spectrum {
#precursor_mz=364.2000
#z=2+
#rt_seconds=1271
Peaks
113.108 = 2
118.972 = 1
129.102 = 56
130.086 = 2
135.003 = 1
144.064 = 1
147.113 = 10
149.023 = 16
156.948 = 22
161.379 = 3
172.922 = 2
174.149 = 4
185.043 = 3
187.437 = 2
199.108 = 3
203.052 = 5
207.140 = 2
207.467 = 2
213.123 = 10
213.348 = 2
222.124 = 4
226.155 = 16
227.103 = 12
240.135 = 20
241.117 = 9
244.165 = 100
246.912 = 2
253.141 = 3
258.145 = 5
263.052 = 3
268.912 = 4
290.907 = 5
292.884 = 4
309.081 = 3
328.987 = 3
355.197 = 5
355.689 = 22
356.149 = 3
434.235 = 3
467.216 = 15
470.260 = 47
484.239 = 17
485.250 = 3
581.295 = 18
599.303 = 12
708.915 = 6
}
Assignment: KEPEPK
Reliability: probable, 90%
Alternatives: none
Modified residues: none
Monoisotopic mass: 726.3912 Da
Intensity explained: 75%
Bonds covered: 5 of 5
Stretches of unproven order: none
Interpreted peaks: 129.102 = y1-18; 130.086 = y1-17; 147.113 = y1; 199.108 = EP-28 internal; 226.155 = y2-18; 227.103 = EP internal; 240.135 = b2-18; 241.117 = b2-17; 244.165 = y2; 258.145 = b2; 355.197 = b3; 355.689 = precursor-17^2; 467.216 = b4-17; 470.260 = y4; 484.239 = b4; 581.295 = b5; 599.303 = y5

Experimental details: The sample under study is from Homo sapiens. Digestion was done with trypsin. Note that fragmentation was by HCD.